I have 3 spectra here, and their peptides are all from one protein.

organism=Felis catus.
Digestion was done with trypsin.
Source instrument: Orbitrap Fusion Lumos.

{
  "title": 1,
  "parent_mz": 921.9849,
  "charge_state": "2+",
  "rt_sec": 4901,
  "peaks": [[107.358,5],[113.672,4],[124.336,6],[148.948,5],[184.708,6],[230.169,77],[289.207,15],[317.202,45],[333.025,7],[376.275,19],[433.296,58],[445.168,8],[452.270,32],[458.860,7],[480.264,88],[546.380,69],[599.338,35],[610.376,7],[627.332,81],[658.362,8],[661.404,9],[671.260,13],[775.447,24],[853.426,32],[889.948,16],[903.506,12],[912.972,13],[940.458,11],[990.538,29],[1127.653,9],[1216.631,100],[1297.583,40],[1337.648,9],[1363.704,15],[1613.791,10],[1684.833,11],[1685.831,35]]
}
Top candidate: (+229.16)-SYFPESQNDIGK(+229.16) (99%)
Annotated peaks:
tag ion	230.169
a1	289.207
b1	317.202
y1	376.275
y2	433.296
int(SQND)	445.168
a2	452.270
b2	480.264
y3	546.380
a3	599.338
b3	627.332
y4	661.404
int(PESQND)	671.260
y5	775.447
b5	853.426
y6	903.506
prec-H2O++	912.972
b6	940.458
y7	990.538
y9	1216.631
b9	1297.583
y10	1363.704

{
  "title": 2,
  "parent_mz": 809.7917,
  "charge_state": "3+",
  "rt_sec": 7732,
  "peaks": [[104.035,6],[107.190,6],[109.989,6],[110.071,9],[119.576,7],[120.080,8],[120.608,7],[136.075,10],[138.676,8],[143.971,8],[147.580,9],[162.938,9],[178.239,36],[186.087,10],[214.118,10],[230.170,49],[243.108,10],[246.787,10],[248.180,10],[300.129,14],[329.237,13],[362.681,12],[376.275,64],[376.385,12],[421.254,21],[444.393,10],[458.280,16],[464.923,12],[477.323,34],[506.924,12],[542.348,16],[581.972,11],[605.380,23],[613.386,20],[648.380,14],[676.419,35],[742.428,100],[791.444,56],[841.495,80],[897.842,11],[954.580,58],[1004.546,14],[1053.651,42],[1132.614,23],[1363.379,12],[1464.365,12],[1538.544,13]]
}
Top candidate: (+229.16)-VNVAEVLVNQGANVDAQTK(+229.16) (99%)
Annotated peaks:
int(QG)	186.087
int(NV)	214.118
tag ion	230.170
int(NQ)	243.108
int(NQG)	300.129
b1	329.237
y1	376.275
y2	477.323
b3	542.348
y3	605.380
b4	613.386
y4	676.419
b5	742.428
y5	791.444
b6	841.495
b7	954.580
y7	1004.546
b8	1053.651
y9	1132.614

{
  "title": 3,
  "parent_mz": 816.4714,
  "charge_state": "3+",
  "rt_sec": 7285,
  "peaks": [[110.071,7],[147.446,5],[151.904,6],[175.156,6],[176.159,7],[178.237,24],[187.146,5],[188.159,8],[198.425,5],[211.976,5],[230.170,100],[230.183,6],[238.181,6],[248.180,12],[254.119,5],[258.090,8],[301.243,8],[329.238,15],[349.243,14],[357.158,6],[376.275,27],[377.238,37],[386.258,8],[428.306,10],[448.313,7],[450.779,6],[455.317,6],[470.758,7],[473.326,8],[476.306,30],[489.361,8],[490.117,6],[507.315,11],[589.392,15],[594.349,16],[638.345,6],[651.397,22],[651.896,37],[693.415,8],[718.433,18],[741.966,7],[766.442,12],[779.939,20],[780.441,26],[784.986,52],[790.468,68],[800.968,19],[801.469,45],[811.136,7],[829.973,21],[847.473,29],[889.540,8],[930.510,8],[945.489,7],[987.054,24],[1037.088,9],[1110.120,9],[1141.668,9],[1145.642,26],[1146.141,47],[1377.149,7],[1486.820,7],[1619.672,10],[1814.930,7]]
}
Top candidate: (+229.16)-FVIEEPK(+229.16)PC(+57.02)VPVSMK(+229.16) (99%)
Annotated peaks:
tag ion	230.170
a1	349.243
int(PC(+57.02)V)	357.158
y1	376.275
b1	377.238
a2	448.313
b2	476.306
y2	507.315
b3	589.392
y3	594.349
b7++	651.397
y4	693.415
b4	718.433
b9++	779.939
b9++ M+1	780.441
y5	790.468
y10++	800.968
b5	847.473
y6	889.540

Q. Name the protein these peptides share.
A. Ankyrin 3 (ANK3, A0ABI7YPN3).